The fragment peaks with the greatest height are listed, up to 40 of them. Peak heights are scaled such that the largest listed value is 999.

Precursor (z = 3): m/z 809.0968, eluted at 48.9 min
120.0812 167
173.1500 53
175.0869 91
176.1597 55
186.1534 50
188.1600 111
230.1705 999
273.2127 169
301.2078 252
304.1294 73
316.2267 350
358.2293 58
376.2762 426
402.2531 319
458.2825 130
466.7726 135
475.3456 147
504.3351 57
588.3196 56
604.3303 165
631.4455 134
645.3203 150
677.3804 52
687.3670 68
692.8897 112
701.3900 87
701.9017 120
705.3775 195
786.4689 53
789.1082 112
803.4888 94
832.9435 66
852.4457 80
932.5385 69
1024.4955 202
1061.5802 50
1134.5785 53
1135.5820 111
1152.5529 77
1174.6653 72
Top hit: [+229.1629]-ATW[+15.9949]TFGDQVLEEGDRVK[+229.1629] [0.75]
Peak labels:
120.0812 167 imm(F)
173.1500 53 ?
175.0869 91 ?
176.1597 55 ?
186.1534 50 ?
188.1600 111 ?
230.1705 999 whole tag
273.2127 169 a1
301.2078 252 b1
304.1294 73 internal TW[+15.9949]
316.2267 350 y3 2+
358.2293 58 ?
376.2762 426 y1
402.2531 319 b2
458.2825 130 ?
466.7726 135 y6 2+
475.3456 147 y2
504.3351 57 ?
588.3196 56 ?
604.3303 165 b3
631.4455 134 y3
645.3203 150 ?
677.3804 52 a4
687.3670 68 b4-H2O
692.8897 112 y10-NH3 2+
701.3900 87 ?
701.9017 120 ?
705.3775 195 b4
786.4689 53 y5-NH3
789.1082 112 ?
803.4888 94 y5
832.9435 66 ?
852.4457 80 b5
932.5385 69 y6
1024.4955 202 b7
1061.5802 50 y7
1134.5785 53 ?
1135.5820 111 ?
1152.5529 77 b8
1174.6653 72 y8

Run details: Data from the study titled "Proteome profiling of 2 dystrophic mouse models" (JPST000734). Species: Mus musculus. Sample details: strain: C57BL/6 background; material: tibialis anterior muscle; health: mixed: healthy and Duchenne muscular dystrophy models; time: 16 weeks of age; multiplexed genotypes: wild type, mdx, mdx52 (3 mice each); fraction: IEF fraction 39. The protease here was trypsin. Spectra were acquired by HCD fragmentation; the instrument was Q Exactive.